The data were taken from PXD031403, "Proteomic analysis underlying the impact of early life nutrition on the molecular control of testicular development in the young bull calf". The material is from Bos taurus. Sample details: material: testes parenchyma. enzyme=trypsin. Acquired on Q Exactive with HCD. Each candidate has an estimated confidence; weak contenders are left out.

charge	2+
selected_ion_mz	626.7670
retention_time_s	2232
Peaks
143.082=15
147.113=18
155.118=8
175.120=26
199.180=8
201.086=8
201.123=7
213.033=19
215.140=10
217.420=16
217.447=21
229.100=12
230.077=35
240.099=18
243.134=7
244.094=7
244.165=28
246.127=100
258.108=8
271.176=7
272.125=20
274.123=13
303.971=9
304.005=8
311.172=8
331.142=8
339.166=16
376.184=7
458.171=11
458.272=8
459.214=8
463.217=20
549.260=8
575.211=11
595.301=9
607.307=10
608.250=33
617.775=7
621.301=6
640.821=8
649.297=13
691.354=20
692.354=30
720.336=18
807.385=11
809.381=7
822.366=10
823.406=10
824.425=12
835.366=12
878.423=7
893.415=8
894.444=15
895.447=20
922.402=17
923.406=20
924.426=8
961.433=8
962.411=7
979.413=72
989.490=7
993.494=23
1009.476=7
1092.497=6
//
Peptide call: C(+57.02)LGSDAWSNDK 99%
Mods: carbamidomethylation on C1
Monoisotopic mass: 1251.5190 Da
Precursor mass error: +0.4 ppm
Share of listed intensity explained: 33%
Bonds covered: 9 of 10
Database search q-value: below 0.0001
Source protein: G protein-coupled receptor 107 (GPR107, F1MT29)
Residues: 231-241
Precursor neutral mass: 1251.519 Da
Stretches of unproven order: N9-D10
Peak assignments: 246.127 (a2), 979.413 (y9), 463.217 (y4), 923.406 (y8 13C), 147.113 (y1), 720.336 (y6), 922.402 (y8), 649.297 (y5), 274.123 (b2), 835.366 (y7), 331.142 (b3), 376.184 (y3), 1092.497 (y10)